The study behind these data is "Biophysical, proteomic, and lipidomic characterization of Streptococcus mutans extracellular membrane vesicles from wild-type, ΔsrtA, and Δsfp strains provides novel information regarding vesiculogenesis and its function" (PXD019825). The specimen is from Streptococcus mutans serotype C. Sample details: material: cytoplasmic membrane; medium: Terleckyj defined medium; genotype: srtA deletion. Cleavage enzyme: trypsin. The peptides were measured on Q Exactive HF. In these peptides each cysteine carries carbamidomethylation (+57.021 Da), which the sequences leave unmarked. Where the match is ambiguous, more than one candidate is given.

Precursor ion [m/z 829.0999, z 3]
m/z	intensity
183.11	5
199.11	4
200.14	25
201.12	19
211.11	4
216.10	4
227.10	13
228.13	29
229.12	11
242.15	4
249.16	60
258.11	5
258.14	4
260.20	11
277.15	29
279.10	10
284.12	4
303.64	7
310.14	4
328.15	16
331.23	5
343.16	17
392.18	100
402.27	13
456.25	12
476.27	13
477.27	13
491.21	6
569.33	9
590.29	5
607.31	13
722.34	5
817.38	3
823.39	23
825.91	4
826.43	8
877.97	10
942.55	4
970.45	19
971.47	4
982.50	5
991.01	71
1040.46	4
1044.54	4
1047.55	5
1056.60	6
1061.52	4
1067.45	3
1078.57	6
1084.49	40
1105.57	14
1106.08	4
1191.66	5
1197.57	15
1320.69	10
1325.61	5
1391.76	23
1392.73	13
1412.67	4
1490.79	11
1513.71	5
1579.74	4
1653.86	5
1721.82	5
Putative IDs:
  LYDIPETYVAELNLNALEAALK, carrying a sodium ion in place of a proton (+21.982 Da) at an undetermined site (confidence 0.90)
Organism: Streptococcus mutans | Measured neutral mass: 2484.278 Da
Fragment annotation: 199.11 is internal PE-28; 200.14 is internal LN-28; 201.12 is internal DI-28; 227.10 is internal PE; 228.13 is internal LN; 229.12 is internal DI; 249.16 is a2; 260.20 is y2; 277.15 is b2; 279.10 is internal YD; 310.14 is internal PET-18; 328.15 is internal PET; 331.23 is y3; 392.18 is b3; 402.27 is y4; 491.21 is internal PETY; 877.97 is y16^2+; 982.50 is y18-17^2+; 991.01 is y18^2+; 1047.55 is y19^2+; 1078.57 is y10; 1191.66 is y11; 1320.69 is y12; 1391.76 is y13; 1653.86 is y15